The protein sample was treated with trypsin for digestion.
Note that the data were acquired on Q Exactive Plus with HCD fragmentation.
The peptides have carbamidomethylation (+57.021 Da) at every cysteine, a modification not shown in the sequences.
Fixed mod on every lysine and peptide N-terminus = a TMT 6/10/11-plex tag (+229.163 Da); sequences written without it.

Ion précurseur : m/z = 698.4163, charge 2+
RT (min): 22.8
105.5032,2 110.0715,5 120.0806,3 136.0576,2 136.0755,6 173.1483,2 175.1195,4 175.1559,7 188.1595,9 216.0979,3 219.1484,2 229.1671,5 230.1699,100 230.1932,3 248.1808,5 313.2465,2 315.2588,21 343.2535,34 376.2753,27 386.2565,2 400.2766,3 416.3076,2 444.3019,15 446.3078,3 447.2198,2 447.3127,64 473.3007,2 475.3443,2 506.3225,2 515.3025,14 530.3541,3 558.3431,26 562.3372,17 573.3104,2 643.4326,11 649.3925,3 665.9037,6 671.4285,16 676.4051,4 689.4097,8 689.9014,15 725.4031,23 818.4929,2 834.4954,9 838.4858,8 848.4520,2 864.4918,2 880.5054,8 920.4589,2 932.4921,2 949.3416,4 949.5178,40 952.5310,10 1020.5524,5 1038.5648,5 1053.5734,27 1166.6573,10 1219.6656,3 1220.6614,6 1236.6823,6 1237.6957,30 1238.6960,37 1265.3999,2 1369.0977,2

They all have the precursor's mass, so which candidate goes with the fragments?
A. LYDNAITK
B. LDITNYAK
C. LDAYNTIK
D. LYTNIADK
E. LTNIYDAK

E fits best. The number of matched b and y ions is 5 for A, 6 for B, 4 for C, 7 for D and 14 for E.

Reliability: 0.99
Identified fragments:
- 136.0755: immonium Y
- 216.0979: int TN
- 230.1699: whole tag
- 315.2588: a(1)
- 343.2535: b(1)
- 376.2753: y(1)
- 416.3076: a(2)
- 444.3019: b(2)
- 447.3127: y(2)
- 530.3541: a(3)
- 558.3431: b(3)
- 562.3372: y(3)
- 643.4326: a(4)
- 671.4285: b(4)
- 689.4097: parent-H2O²⁺
- 689.9014: parent-NH3²⁺
- 725.4031: y(4)
- 834.4954: b(5)
- 838.4858: y(5)
- 932.4921: b(6)-NH3
- 949.5178: b(6)
- 952.5310: y(6)
- 1020.5524: b(7)
- 1053.5734: y(7)